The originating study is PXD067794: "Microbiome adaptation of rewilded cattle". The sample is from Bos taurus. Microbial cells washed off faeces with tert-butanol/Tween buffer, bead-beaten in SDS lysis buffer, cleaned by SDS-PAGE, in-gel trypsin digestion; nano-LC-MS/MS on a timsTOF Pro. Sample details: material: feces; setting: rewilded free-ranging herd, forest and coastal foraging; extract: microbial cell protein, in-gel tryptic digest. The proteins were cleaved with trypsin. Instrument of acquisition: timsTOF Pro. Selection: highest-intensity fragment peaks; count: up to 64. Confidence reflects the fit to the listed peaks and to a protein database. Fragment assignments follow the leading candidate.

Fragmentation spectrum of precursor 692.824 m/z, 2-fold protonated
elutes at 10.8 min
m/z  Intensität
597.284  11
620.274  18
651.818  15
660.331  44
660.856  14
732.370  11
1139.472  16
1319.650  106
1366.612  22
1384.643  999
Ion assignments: 732.370 [y6] | 1139.472 [b9] | 1384.643 [p]
Call: (-17.03)-QEM(+15.99)HKDLEEVK
ID confidence: 60%